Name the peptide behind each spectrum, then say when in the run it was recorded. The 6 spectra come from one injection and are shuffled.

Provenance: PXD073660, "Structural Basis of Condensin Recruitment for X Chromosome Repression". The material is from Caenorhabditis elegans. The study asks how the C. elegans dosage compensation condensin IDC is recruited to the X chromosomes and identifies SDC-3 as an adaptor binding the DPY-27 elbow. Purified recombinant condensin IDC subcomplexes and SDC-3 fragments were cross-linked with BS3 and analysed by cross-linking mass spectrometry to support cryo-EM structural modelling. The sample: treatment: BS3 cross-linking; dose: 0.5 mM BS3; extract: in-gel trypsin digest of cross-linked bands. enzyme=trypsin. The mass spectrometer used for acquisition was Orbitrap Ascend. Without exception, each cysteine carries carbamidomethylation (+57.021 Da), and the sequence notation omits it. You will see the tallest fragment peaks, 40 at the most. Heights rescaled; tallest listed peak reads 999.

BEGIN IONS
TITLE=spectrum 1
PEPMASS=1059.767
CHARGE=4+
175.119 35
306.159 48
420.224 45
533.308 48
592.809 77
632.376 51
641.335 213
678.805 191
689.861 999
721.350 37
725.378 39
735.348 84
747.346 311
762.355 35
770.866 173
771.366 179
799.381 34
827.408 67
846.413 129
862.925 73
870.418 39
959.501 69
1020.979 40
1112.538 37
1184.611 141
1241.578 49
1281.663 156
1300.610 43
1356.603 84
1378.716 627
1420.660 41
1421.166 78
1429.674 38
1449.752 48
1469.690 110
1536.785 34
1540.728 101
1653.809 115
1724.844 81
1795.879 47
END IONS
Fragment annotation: y13(2+) at 689.861, y13 at 1378.716, y7 at 747.346, y12(2+) at 641.335, b11(2+) at 678.805, b13(2+) M+1 at 771.366, b13(2+) at 770.866, y12 at 1281.663, y11 at 1184.611, y8 at 846.413, b14 at 1653.809, b12 at 1469.690, b13 at 1540.728, b11 at 1356.603, b12(2+) at 735.348, b15 at 1724.844, b26-17(2+) at 1421.166, y11(2+) at 592.809, b15(2+) at 862.925, y9 at 959.501, b14(2+) at 827.408, int. PPPQLV at 632.376, b10 at 1241.578, y14 at 1449.752, int. PPPQL at 533.308, y2 at 306.159, b16 at 1795.879, int. PPPQ at 420.224, b26-18(2+) at 1420.660, y14(2+) at 725.378, b26(2+) at 1429.674, b9 at 1112.538, y1 at 175.119, b13-17(2+) at 762.355, y15 at 1536.785
Putative IDs:
#1 NEQDVQRELEDIALAADEVAELM[+15.9949]TSAPPPQLVGPSAEMR [0.99]
Retention time: 68.6 min

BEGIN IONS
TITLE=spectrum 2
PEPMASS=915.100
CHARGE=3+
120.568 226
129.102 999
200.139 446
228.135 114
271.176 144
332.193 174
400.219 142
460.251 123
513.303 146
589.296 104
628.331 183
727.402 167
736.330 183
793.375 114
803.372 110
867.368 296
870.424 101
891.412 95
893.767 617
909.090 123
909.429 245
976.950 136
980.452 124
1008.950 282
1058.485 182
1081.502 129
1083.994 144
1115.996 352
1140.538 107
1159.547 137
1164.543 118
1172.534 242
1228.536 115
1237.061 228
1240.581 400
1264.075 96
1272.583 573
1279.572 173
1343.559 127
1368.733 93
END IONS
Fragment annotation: y1-18 at 129.102, precursor-64(3+) at 893.767, y22(2+) at 1272.583, b2 at 200.139, y22-64(2+) at 1240.581, y19(2+) at 1115.996, y7 at 867.368, y17(2+) at 1008.950, precursor-17(3+) at 909.429, y20(2+) at 1172.534, y21(2+) at 1237.061, y6 at 736.330, b6 at 628.331, y18(2+) at 1058.485, y3 at 332.193, y11-64 at 1279.572, b7 at 727.402, b5 at 513.303, y19-64(2+) at 1083.994, b3 at 271.176, b4 at 400.219, b11 at 1159.547, y17-64(2+) at 976.950, y9 at 1081.502, y11 at 1343.559, y8 at 980.452, y4 at 460.251, precursor-18(3+) at 909.090, y10-64 at 1164.543, y10 at 1228.536, y7-64 at 803.372, y20-64(2+) at 1140.538, y5 at 589.296, y22-17(2+) at 1264.075
Putative IDs:
#1 AKAELDVSESELKDM[+15.9949]TIMM[+15.9949]EQGQK [0.85]
#2 AKAELDVSESELKDM[+15.9949]TIM[+15.9949]MEQGQK [0.15]
Retention time: 43.0 min

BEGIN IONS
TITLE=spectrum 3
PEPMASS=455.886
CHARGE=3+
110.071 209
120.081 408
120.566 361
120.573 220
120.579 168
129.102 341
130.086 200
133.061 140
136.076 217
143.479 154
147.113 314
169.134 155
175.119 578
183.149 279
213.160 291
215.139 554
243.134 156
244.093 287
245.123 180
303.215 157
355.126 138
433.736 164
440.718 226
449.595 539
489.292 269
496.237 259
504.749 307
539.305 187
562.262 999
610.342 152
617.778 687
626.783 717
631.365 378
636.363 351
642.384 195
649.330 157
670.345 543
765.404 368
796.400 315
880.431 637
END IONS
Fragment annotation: y8(2+) at 562.262, y9(2+) at 626.783, y9-18(2+) at 617.778, y6 at 880.431, y1 at 175.119, a2 at 215.139, Imm-F at 120.081, y5 at 765.404, y4 at 636.363, y7(2+) at 504.749, int. DQ at 244.093, y3 at 489.292, y7-17(2+) at 496.237, y6(2+) at 440.718, y2 at 303.215, b2 at 243.134
Putative IDs:
#1 IEDQDEFWKR [0.99]
Retention time: 32.1 min

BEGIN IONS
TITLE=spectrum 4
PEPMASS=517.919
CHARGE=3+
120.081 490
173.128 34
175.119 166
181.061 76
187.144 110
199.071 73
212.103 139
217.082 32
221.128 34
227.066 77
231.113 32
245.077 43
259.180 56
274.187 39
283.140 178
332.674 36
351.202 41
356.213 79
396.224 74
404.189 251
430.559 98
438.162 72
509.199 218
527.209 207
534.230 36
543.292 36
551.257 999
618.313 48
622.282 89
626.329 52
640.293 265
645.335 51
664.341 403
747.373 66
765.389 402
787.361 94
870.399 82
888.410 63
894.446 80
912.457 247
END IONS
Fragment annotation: y4 at 551.257, Imm-F at 120.081, y5 at 664.341, y6 at 765.389, b6 at 640.293, y3 at 404.189, y7 at 912.457, b5-18 at 509.199, b5 at 527.209, int. PNA at 283.140, y1 at 175.119, int. PN at 212.103, b7 at 787.361, b6-18 at 622.282, b8-18 at 870.399, y7-18 at 894.446, b2-18 at 227.066, int. PNAL at 396.224, b4-18 at 438.162, y6-18 at 747.373, b8 at 888.410, y11-18(2+) at 645.335, b2 at 245.077, y4-17 at 534.230, int. PNALF at 543.292, y5(2+) at 332.674, a2 at 217.082
Putative IDs:
#1 EDPNALFTLFNDR [0.99]
Retention time: 59.6 min

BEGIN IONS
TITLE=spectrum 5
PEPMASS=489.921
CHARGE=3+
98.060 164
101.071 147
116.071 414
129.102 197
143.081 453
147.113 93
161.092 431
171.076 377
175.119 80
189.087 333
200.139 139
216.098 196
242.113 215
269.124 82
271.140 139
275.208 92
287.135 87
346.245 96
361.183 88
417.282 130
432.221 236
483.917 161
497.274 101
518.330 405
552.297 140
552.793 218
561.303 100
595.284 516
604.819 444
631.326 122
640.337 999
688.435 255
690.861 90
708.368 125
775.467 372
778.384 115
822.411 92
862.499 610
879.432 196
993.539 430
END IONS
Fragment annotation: y13(2+) at 640.337, y9 at 862.499, int. AA at 143.081, y12(2+) at 604.819, a2 at 161.092, y10 at 993.539, y5 at 518.330, b2-18 at 171.076, y8 at 775.467, b2 at 189.087, y7 at 688.435, y11-17(2+) at 552.793, b3-18 at 242.113, y1-18 at 129.102, int. SQ at 216.098, precursor-18(3+) at 483.917, Imm-Q at 101.071, y11-18(2+) at 552.297, int. AK at 200.139, y4 at 417.282, y13-18(2+) at 631.326, y10(2+) at 497.274, y11(2+) at 561.303, y3 at 346.245, y1 at 147.113, y2 at 275.208, y14(2+) at 690.861, int. ASQ at 287.135, int. ASQ-18 at 269.124
Putative IDs:
#1 STASQMSSGITAAKK [0.99]
Retention time: 20.6 min

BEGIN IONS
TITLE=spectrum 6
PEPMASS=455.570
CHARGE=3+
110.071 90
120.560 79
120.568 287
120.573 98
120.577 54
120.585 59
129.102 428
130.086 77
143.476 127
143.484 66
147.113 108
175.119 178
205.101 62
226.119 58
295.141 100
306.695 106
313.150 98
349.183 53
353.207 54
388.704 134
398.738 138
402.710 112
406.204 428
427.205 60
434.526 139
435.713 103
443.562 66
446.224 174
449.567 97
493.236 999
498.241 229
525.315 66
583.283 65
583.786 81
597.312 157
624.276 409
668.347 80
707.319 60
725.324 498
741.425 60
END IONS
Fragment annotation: y5 at 493.236, y7 at 725.324, y4 at 406.204, y6 at 624.276, y1 at 175.119, int. NPT-18 at 295.141, int. NPT at 313.150, precursor-18(3+) at 449.567, y11(2+) M+1 at 583.786, y11(2+) at 583.283, y7-18 at 707.319, b7 at 741.425, y3 at 349.183
Putative IDs:
#1 AKKNPTTMSGSSR [0.99]
Retention time: 10.3 min